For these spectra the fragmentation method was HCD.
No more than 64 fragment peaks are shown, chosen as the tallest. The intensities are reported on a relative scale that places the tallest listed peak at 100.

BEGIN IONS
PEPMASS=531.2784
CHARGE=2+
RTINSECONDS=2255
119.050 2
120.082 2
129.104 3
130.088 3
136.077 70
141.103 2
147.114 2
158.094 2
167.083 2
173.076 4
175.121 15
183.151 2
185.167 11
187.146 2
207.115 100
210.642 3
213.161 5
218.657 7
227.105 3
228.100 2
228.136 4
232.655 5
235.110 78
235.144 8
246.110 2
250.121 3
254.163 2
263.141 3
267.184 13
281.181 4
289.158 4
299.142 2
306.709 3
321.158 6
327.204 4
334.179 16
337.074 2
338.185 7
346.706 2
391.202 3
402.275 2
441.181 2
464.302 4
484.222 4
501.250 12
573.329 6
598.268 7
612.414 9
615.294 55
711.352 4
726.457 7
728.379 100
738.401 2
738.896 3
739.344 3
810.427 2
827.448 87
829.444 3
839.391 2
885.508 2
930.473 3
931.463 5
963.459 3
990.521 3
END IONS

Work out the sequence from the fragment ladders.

With a charge of 2+, the precursor at m/z 531.2784 amounts to 1060.542 Da as a neutral molecule.

y ladder from the C-terminus, baseline water + proton = 19.018:
y1 175.121: +156.103 = R
y2 338.185: +163.064 = Y
y3 501.250: +163.065 = Y
y4 615.294: +114.044 = N
y5 728.379: +113.085 = L/I
y6 827.448: +99.069 = V
y7 990.521: +163.073 = Y
From the end of the y ladder to the whole peptide (MH+): 71.03 = A

Series: b; read from: N-terminus; start: a proton (1.007):
b2 235.110: +234.103 = possibly A + Y, or F + S, or H + P (order not shown)
b3 334.179: +99.069 = V

The matched sequence, AYVLNYYR, has a theoretical mass of 1060.534 Da. Telling L from I takes more than these masses.

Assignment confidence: confident, 99%
Matched peaks: 136.077 is imm(Y), 158.094 is y1-NH3, 175.121 is y1, 185.167 is int(VL-CO), 207.115 is a2, 213.161 is int(VL), 228.136 is int(LN), 235.110 is b2, 235.144 is int(YV-CO), 263.141 is int(YV), 321.158 is y2-NH3, 327.204 is int(VLN), 334.179 is b3, 338.185 is y2, 391.202 is int(LNY), 441.181 is int(NYY), 484.222 is y3-NH3, 501.250 is y3, 598.268 is y4-NH3, 615.294 is y4, 711.352 is y5-NH3, 728.379 is y5, 810.427 is y6-NH3, 827.448 is y6, 990.521 is y7